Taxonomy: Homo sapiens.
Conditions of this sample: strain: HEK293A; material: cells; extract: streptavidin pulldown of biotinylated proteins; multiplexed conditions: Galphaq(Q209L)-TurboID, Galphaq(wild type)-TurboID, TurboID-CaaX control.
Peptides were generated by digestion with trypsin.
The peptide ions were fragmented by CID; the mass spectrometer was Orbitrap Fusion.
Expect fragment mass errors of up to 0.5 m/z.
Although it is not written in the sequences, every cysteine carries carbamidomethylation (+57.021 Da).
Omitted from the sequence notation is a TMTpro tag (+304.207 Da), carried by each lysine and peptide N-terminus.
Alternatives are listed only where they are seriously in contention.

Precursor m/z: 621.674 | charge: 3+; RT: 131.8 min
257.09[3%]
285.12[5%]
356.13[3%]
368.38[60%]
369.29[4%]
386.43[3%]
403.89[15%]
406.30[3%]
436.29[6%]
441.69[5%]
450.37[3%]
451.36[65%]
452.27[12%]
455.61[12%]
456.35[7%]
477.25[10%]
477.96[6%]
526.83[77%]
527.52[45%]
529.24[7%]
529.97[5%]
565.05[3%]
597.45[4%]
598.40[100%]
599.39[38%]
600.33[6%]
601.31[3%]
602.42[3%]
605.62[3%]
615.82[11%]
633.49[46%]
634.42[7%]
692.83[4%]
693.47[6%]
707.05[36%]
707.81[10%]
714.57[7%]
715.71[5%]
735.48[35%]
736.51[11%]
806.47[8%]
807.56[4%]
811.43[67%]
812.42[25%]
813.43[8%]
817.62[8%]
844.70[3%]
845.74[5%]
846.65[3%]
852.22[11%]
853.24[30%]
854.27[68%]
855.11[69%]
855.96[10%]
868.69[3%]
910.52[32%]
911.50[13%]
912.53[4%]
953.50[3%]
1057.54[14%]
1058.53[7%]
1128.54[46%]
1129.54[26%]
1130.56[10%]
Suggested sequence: MYPDVFAHFK, very high
PTMs: only the fixed ones; Calculated mass: 1862.0046 Da; Backbone bonds with an ion: 7 of 9; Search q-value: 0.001; Source protein: Pyruvate carboxylase, mitochondrial (PC, P11498); Position in protein: 1012-1021; Taxon: Homo sapiens; Residues whose order the peaks leave open: Y2-D4
Labelled peaks:
257.09[3%] unassigned
285.12[5%] unassigned
356.13[3%] unassigned
368.38[60%] y3(2+)
369.29[4%] unassigned
386.43[3%] unassigned
403.89[15%] y4(2+)
406.30[3%] unassigned
436.29[6%] b1
441.69[5%] unassigned
450.37[3%] unassigned
451.36[65%] y1
452.27[12%] y1 iso1
455.61[12%] b5(2+)
456.35[7%] unassigned
477.25[10%] y5(2+)
477.96[6%] unassigned
526.83[77%] y6(2+)
527.52[45%] unassigned
529.24[7%] b6(2+)
529.97[5%] unassigned
565.05[3%] b7(2+)
597.45[4%] unassigned
598.40[100%] y2
599.39[38%] unassigned
600.33[6%] unassigned
601.31[3%] unassigned
602.42[3%] unassigned
605.62[3%] unassigned
615.82[11%] prec-H2O(3+)
633.49[46%] b8(2+)
634.42[7%] unassigned
692.83[4%] unassigned
693.47[6%] unassigned
707.05[36%] b9(2+)
707.81[10%] unassigned
714.57[7%] y9(2+)
715.71[5%] unassigned
735.48[35%] y3
736.51[11%] y3 iso1
806.47[8%] y4
807.56[4%] y4 iso1
811.43[67%] b4
812.42[25%] b4 iso1
813.43[8%] unassigned
817.62[8%] unassigned
844.70[3%] unassigned
845.74[5%] unassigned
846.65[3%] unassigned
852.22[11%] unassigned
853.24[30%] unassigned
854.27[68%] unassigned
855.11[69%] unassigned
855.96[10%] unassigned
868.69[3%] unassigned
910.52[32%] b5
911.50[13%] b5 iso1
912.53[4%] unassigned
953.50[3%] y5
1057.54[14%] b6
1058.53[7%] b6 iso1
1128.54[46%] b7
1129.54[26%] b7 iso1
1130.56[10%] unassigned